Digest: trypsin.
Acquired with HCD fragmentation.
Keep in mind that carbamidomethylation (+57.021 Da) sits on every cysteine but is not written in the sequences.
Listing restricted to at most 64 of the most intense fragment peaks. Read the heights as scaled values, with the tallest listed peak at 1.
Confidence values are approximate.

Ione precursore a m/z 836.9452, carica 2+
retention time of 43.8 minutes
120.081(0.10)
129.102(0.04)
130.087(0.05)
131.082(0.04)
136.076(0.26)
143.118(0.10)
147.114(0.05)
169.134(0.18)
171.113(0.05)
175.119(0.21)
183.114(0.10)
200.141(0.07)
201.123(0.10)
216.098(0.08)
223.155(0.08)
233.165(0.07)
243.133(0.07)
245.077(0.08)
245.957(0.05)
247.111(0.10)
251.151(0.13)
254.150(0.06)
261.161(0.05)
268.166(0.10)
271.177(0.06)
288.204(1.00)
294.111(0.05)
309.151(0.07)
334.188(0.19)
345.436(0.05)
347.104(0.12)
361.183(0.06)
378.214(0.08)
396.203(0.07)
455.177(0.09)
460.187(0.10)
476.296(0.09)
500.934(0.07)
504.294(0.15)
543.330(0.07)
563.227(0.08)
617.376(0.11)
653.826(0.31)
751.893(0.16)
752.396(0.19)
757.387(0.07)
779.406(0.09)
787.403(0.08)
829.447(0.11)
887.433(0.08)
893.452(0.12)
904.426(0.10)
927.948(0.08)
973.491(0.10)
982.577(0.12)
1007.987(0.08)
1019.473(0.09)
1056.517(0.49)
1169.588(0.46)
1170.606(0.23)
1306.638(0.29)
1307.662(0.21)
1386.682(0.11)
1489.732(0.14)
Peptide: VAPVHLYNNYVDIR
How sure: confident, 99%
Formula: C77H117N21O21
Calculated mass: 1671.8733 Da
Precursor mass error: +1.5 ppm
Matched intensity: 52%
Cleavages seen: 10 of 13
Precursor neutral mass: 1671.876 Da
Residues the ladder does not order: N9-D12
What each peak is:
imm Y: 136.076
a2: 143.118
b2: 171.113
y1: 175.119
HL-CO internal: 223.155
HL internal: 251.151
b3: 268.166
y2-NH3: 271.177
y2: 288.204
PVH internal: 334.188
a5: 476.296
b5: 504.294
b6: 617.376
y10²⁺: 653.826
y12²⁺: 751.893
y12²⁺ 13C: 752.396
y6: 779.406
y13²⁺: 787.403
y7: 893.452
y8: 1056.517
y9: 1169.588